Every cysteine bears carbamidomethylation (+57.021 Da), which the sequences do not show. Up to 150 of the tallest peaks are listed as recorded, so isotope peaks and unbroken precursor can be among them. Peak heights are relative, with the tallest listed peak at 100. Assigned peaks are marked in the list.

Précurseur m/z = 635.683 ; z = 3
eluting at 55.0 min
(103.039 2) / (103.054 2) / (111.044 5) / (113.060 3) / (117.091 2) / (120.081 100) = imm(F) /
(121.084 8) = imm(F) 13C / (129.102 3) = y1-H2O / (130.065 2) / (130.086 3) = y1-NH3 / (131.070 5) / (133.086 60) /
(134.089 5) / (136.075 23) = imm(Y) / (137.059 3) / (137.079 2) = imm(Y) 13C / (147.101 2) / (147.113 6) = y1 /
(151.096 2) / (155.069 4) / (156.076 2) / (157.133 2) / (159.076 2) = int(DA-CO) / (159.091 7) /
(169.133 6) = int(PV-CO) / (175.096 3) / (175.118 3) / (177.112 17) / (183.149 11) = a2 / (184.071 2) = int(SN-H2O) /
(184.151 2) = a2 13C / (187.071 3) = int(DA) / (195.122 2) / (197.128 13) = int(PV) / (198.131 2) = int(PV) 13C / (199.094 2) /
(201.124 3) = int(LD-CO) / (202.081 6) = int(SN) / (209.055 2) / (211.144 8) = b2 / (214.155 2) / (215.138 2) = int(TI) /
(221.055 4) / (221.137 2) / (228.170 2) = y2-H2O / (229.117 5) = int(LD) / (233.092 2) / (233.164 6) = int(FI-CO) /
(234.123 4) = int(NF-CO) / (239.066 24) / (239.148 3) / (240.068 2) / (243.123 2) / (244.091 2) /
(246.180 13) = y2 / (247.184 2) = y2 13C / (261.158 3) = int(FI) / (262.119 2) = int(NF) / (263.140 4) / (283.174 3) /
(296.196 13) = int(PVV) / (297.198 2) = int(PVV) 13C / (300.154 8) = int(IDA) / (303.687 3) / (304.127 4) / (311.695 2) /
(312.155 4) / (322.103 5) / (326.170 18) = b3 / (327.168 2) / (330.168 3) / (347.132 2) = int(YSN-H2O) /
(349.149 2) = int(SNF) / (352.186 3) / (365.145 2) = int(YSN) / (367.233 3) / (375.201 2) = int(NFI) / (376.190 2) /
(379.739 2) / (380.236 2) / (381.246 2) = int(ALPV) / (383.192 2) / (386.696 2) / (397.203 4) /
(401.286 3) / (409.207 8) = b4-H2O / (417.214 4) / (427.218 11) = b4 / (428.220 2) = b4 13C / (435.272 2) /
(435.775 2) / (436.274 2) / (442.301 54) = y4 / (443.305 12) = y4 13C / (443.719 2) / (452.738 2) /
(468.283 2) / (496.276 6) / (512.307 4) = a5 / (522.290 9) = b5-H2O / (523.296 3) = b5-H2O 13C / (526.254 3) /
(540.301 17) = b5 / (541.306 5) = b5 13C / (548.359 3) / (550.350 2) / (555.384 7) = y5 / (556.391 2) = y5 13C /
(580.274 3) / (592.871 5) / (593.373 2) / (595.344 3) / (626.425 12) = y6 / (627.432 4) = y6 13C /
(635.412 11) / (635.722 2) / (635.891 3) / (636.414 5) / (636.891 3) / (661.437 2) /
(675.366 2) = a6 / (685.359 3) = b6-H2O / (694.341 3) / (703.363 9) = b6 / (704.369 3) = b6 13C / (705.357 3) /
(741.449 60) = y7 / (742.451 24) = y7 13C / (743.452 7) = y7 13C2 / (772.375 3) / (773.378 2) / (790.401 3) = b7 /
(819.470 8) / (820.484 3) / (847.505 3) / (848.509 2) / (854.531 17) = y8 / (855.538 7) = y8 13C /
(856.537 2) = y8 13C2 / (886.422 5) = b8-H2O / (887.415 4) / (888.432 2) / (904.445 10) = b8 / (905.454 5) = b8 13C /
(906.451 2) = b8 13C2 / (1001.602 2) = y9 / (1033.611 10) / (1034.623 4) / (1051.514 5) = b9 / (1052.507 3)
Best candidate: PLDTIYSNFIDALPVVK (99%)
Molecular formula: C90H141N19O26
Monoisotopic mass: 1904.0295 Da
Explained intensity: 64%
Cleavages seen: 14 of 16
Neutral mass: 1904.027 Da
Order taken from the database: P1-L2, P14-V15

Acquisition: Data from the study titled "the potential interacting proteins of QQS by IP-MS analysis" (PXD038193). The sample was obtained from Arabidopsis thaliana. Experimental condition: material: anthers; time: flower stage 12-15; genotype: QQS overexpression (35S:QQS-Flag); extract: anti-FLAG immunoprecipitation. Protease: trypsin. Spectra from LTQ, fragmentation method HCD.